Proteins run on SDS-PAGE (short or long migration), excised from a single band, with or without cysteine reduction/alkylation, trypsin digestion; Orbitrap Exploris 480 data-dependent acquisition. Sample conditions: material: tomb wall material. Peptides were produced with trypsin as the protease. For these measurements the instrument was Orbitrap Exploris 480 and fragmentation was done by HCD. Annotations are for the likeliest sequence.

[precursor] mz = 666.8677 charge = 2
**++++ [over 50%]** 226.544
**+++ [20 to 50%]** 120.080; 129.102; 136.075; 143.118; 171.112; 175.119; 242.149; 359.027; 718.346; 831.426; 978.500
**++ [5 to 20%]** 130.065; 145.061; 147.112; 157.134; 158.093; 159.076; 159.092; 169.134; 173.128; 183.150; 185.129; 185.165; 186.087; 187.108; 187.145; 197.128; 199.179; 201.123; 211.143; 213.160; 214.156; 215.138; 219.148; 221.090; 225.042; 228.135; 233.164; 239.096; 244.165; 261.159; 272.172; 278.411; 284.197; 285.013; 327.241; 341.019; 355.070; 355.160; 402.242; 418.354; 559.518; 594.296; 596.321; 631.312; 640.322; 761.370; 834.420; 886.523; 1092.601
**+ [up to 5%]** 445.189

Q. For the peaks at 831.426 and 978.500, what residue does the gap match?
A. Gap: 147.074 | Match: phenylalanine (F) | Residue mass: 147.068

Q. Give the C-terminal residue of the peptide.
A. That is arginine (R).

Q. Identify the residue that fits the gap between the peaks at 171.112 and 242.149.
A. That is a gap of 71.037, so it matches alanine (A) (residue mass 71.037).

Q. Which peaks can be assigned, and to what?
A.
120.080  Imm-F
978.500  y8
175.119  y1
242.149  b3
831.426  y7
171.112  b2
718.346  y6
143.118  a2
402.242  y3
214.156  a3
631.312  y5
158.093  y1-NH3

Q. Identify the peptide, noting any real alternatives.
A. GLALFISNDNLR - 0.99

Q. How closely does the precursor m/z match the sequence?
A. By calculation the m/z is 666.8672, which means an error of +0.8 ppm.